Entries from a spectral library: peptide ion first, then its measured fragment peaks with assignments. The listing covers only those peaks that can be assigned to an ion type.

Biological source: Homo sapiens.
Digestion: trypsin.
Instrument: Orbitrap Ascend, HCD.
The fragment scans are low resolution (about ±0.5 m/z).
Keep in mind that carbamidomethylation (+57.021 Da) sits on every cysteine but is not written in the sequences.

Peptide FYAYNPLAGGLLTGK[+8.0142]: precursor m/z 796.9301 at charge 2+
{934.64, 999} "y10+", {283.12, 518} "a2+", {311.08, 467} "b2+", {382.13, 300} "b3+", {136.07, 287} "Imm-Y", {1048.63, 281} "y11+", {653.41, 269} "y7+", {724.53, 258} "y8+", {1211.66, 157} "y12+", {1282.69, 151} "y13+"
{837.59, 117} "y9+", {313.22, 110} "y3+", {426.26, 98} "y4+", {539.45, 83} "y5+", {723.46, 70} "y14++", {916.67, 69} "y10-H2O+", {596.43, 66} "y6+", {212.10, 63} "y2+", {517.25, 52} "a4+", {642.33, 39} "b5-NH3+"
{852.53, 38} "b7-NH3+"
Match confidence: secure, 99%

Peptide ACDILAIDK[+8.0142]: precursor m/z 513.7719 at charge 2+
{795.52, 999} "y7+", {567.36, 431} "y5+", {454.25, 422} "y4+", {680.45, 292} "y6+", {383.14, 254} "y3+", {347.01, 242} "b3+", {270.14, 234} "y2+", {232.08, 192} "b2+", {137.05, 183} "y1-H2O+", {504.87, 147} "parent-H2O++"
{204.02, 122} "a2+", {478.24, 117} "y8++", {155.08, 113} "y1+", {872.49, 106} "b8+", {555.27, 83} "b5-H2O+", {389.22, 77} "y7-H2O++"
Match confidence: secure, 99%